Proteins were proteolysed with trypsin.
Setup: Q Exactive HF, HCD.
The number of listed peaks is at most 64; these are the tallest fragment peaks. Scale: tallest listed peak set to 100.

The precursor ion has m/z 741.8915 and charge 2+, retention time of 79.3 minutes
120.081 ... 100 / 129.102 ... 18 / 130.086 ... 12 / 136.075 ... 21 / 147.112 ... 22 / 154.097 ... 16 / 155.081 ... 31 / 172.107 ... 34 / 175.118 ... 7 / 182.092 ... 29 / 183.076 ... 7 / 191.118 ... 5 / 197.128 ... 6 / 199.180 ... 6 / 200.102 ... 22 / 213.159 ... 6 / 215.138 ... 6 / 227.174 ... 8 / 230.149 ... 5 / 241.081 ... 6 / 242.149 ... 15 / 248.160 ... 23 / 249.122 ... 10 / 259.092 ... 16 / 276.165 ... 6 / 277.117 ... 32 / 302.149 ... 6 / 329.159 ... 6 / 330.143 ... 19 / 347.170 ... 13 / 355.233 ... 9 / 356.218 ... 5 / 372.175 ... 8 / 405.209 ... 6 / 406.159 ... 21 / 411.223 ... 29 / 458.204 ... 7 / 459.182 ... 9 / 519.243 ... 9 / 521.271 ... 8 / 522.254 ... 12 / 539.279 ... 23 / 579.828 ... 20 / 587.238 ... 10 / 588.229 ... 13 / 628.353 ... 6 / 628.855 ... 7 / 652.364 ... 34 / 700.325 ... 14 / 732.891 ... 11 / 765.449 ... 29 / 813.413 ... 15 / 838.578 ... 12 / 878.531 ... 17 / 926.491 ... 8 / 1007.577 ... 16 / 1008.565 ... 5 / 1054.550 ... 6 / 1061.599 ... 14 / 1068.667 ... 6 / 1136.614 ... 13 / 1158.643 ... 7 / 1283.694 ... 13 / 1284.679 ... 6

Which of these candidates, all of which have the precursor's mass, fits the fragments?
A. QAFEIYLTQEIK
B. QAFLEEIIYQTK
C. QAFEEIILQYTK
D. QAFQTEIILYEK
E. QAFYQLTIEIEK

C
b and y ion matches: 6 for A, 9 for B, 12 for C, 6 for D and 5 for E.

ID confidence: very high
Annotation:
m/z 120.081: imm. F
m/z 172.107: a(2)
m/z 652.364: y(5)
m/z 277.117: internal FE
m/z 182.092: b(2)-H2O
m/z 765.449: y(6)
m/z 411.223: y(3)
m/z 539.279: y(4)
m/z 248.160: y(2)
m/z 147.112: y(1)
m/z 200.102: b(2)
m/z 406.159: internal FEE
m/z 136.075: imm. Y
m/z 330.143: b(3)-NH3
m/z 129.102: y(1)-H2O
m/z 878.531: y(7)
m/z 1007.577: y(8)
m/z 259.092: internal EE
m/z 813.413: b(7)-H2O
m/z 242.149: internal LQ
m/z 700.325: b(6)-H2O
m/z 1283.694: y(10)
m/z 347.170: b(3)
m/z 1136.614: y(9)
m/z 588.229: b(5)-NH3
m/z 522.254: y(4)-NH3
m/z 130.086: y(1)-NH3
m/z 732.891: precursor-H2O++
m/z 587.238: b(5)-H2O
m/z 249.122: internal FE-CO
m/z 459.182: b(4)-NH3
m/z 519.243: internal FEEI
m/z 355.233: internal ILQ
m/z 227.174: internal II
m/z 372.175: internal EEI
m/z 926.491: b(8)-H2O
m/z 521.271: y(4)-H2O
m/z 458.204: b(4)-H2O
m/z 183.076: b(2)-NH3
m/z 329.159: b(3)-H2O
m/z 241.081: internal EE-H2O
m/z 405.209: internal LQY
m/z 1054.550: b(9)-H2O
m/z 199.180: internal II-CO
m/z 356.218: internal EII
m/z 230.149: y(2)-H2O